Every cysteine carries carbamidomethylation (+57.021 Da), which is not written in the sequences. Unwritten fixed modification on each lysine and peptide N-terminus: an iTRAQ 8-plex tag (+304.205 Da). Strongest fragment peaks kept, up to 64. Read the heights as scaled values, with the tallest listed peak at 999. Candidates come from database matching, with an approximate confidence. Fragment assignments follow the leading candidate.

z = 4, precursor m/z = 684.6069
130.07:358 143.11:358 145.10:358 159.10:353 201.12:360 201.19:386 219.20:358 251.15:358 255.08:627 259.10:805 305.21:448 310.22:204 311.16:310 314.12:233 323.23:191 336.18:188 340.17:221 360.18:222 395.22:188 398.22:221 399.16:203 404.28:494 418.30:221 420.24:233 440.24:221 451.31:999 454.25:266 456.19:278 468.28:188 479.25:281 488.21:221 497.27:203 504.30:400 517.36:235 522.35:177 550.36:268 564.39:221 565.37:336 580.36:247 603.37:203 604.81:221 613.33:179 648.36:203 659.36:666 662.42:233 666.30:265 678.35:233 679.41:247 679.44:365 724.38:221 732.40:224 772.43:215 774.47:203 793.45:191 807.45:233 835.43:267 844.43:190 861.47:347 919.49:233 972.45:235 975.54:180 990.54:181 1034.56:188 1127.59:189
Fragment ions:
ion	m/z
y6	659.36
b2	504.30
b5	861.47
y8	919.49
y7	772.43
b3	603.37
b5-NH3	844.43
y9	990.54
Peptide candidates:
  AQVEELVVDEESLAFLGEIGQR, 90%
Formula: C113[13C]7H195N30[15N]O41
Calculated monoisotopic mass: 2734.4332 Da
Precursor mass error: -12.7 ppm
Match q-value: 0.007
Order taken from the database: A1-Q2, L6-L13, G17-R22

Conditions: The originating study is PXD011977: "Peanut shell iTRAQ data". The sample was sourced from Arachis hypogaea. Experimental condition: run type: fraction series; material: shell; extract: high-pH reversed-phase peptide fraction; itraq channels: mixed treatment conditions. Proteins were proteolysed with trypsin. The spectra were recorded on TripleTOF 5600.